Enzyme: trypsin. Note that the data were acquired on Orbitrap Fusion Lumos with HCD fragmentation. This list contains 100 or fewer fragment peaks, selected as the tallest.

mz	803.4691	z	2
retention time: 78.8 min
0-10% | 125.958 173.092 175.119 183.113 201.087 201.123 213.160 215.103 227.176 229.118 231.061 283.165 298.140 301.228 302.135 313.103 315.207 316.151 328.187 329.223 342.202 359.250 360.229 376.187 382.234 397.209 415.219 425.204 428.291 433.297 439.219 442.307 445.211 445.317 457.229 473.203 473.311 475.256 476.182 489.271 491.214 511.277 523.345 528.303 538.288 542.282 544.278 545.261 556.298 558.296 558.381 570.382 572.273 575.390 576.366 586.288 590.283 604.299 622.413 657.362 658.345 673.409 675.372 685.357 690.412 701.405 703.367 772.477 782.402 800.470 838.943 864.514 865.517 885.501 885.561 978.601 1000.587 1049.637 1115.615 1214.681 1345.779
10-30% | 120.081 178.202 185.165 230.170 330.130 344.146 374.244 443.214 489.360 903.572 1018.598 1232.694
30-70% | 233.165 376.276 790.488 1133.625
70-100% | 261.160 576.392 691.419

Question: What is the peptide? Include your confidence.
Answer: LFLVDDLVDSLK(+229.16)
Assignment confidence: secure, 99%

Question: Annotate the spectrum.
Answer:
mz,ion
261.160,b_2
691.419,y_4
576.392,y_3
233.165,a_2
790.488,y_5
376.276,y_1
1133.625,y_8
903.572,y_6
1232.694,y_9
330.130,internal-VDD
230.170,cleaved tag
1018.598,y_7
120.081,imm(F)
443.214,internal-LVDD
374.244,b_3
489.360,y_2
344.146,internal-DDL
185.165,internal-LV-28
328.187,internal-LVD
213.160,internal-LV
1345.779,y_10
415.219,internal-LVDS
673.409,y_4-18
1115.615,y_8-18
703.367,b_6
475.256,internal-FLVD
772.477,y_5-18
302.135,internal-VDS
229.118,internal-DL
215.103,internal-VD
201.123,internal-SL
298.140,internal-DSL-18
316.151,internal-DSL
183.113,internal-SL-18
360.229,internal-FLV
558.381,y_3-18
1000.587,y_7-18
1214.681,y_9-18
675.372,a_6
685.357,b_6-18
231.061,internal-DD
445.317,a_4
359.250,y_1-17
473.311,b_4
885.561,y_6-18

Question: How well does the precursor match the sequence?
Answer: theoretical_mz=803.4687; error=+0.5 ppm.